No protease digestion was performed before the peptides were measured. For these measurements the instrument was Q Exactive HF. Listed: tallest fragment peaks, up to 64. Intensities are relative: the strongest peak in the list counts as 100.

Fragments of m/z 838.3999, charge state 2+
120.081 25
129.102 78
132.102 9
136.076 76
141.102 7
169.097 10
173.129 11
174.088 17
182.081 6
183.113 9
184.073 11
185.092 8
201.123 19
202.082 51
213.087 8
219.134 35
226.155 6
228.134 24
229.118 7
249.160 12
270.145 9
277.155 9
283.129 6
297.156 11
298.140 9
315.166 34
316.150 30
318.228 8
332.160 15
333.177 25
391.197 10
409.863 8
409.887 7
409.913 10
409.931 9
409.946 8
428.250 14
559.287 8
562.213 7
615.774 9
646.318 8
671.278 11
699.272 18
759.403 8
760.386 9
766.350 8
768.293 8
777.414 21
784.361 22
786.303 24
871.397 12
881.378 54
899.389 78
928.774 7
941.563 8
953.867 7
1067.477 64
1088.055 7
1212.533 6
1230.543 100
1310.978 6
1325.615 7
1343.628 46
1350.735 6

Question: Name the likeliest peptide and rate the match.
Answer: DPEGYHSLPAYLNSL (99%)

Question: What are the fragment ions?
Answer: 1230.543: b11+; 899.389: b8+; 136.076: imm. Y; 1067.477: b10+; 881.378: b8-H2O+; 202.082: internal NS; 1343.628: b12+; 219.134: y2+; 315.166: y3-H2O+; 316.150: y3-NH3+; 333.177: y3+; 228.134: internal LN; 786.303: b7+; 777.414: y7+; 201.123: y2-H2O+; 699.272: b6+; 174.088: internal NS-CO; 332.160: internal PAY; 428.250: y4-H2O+; 871.397: a8+; 249.160: internal YL-CO; 184.073: internal NS-H2O; 671.278: a6+; 391.197: internal YLN; 169.097: internal PA; 760.386: y7-NH3+; 132.102: y1+; 277.155: internal YL; 615.774: b11++; 213.087: b2+; 646.318: internal PAYLNS; 559.287: internal PAYLN; 759.403: y7-H2O+; 768.293: b7-H2O+; 185.092: a2+; 562.213: b5+; 1325.615: b12-H2O+; 141.102: internal PA-CO; 1212.533: b11-H2O+

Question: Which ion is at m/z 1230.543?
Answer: m/z 1230.543 represents b11+, namely the first 11 residues (DPEGYHSLPAY), charge 1+.

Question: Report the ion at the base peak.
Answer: The ion observed at m/z 1230.543 is b11+. It represents the first 11 residues (DPEGYHSLPAY), charge 1+.

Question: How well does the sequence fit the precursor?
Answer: The error is -2.2 ppm, given a calculated m/z of 838.4018.